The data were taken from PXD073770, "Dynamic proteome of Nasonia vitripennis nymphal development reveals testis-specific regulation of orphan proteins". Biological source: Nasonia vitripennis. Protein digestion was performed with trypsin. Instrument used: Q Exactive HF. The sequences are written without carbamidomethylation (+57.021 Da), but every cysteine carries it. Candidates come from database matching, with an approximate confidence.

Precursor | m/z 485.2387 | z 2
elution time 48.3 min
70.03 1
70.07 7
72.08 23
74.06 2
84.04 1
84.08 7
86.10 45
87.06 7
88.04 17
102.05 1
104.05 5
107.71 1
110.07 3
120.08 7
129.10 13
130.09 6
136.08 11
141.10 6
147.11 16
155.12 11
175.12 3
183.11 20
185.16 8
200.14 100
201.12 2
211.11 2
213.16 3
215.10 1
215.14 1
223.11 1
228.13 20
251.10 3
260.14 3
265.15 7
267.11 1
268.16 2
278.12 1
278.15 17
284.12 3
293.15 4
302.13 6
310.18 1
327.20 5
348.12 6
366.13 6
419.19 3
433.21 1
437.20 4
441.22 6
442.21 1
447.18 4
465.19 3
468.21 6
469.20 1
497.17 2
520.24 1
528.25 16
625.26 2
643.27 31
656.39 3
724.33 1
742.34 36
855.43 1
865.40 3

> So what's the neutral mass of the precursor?
The m/z less the proton mass (1.00728), all multiplied by 2, is 968.463 Da.

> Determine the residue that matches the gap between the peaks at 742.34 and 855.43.
A residue mass of 113.08, that of leucine or isoleucine (L/I), matches the observed gap of 113.09.

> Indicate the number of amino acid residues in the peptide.
A total of 8 residues.

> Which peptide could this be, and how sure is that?
NLVDSYMK, probability 99%

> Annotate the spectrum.
200.14 = a2; 86.10 = imm L/I; 742.34 = y6; 643.27 = y5; 72.08 = imm V; 228.13 = b2; 88.04 = imm D; 278.15 = y2; 147.11 = y1; 528.25 = y4; 129.10 = y1-H2O; 136.08 = imm Y; 185.16 = internal LV-CO; 87.06 = a1; 84.08 = imm K-NH3; 366.13 = internal DSY; 441.22 = y3; 130.09 = y1-NH3; 302.13 = internal VDS; 348.12 = internal DSY-H2O; 327.20 = b3; 104.05 = imm M; 213.16 = internal LV; 284.12 = internal VDS-H2O; 465.19 = internal VDSY; 251.10 = internal SY; 260.14 = y2-H2O; 497.17 = internal DSYM; 625.26 = y5-H2O; 211.11 = b2-NH3; 724.33 = y6-H2O; 215.10 = internal VD; 855.43 = y7; 223.11 = internal SY-CO; 310.18 = b3-NH3